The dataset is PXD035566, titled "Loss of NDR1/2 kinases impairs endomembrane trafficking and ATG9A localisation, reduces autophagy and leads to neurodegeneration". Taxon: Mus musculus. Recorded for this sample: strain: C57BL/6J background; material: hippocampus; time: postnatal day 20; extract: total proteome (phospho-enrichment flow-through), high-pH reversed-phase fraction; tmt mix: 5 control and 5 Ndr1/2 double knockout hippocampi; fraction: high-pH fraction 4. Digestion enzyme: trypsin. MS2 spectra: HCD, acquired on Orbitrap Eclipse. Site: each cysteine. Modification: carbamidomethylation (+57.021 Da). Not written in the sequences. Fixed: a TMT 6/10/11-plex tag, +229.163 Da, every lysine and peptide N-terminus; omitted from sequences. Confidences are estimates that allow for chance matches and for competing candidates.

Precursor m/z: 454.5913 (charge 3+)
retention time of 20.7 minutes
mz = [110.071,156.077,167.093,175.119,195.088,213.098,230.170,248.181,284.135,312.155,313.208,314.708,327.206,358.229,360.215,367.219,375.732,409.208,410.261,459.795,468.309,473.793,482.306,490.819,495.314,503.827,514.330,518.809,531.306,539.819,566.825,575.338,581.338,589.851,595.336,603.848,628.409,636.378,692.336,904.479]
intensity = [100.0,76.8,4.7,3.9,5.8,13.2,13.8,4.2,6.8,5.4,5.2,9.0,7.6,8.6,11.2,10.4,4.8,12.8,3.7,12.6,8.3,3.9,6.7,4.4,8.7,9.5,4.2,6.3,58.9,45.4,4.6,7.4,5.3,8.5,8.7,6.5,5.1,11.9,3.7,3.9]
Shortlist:
- QRRPPVDAGH [0.99]
PTMs: only the fixed ones | Molecular formula: C55[13C]4H97N20[15N]O16 | Monoisotopic mass: 1360.7527 Da | Explained intensity: 76% | Bonds covered: 7 of 9 | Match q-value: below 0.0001
Marked peaks: 110.07 imm. H; 156.08 y1; 531.31 b7-NH3++; 539.82 b7++; 230.17 cleaved tag; 213.10 y2; 409.21 int. PPVD; 595.34 b9-NH3++; 358.23 b1; 327.21 b3-NH3++; 575.34 b8++; 284.14 y3; 482.31 b6++; 603.85 b9++; 195.09 y2-H2O; 312.16 int. PVD; 313.21 int. RR; 375.73 b4-NH3++; 566.83 b8-NH3++; 514.33 b2; 473.79 b6-NH3++; 410.26 int. RRP; 692.34 y7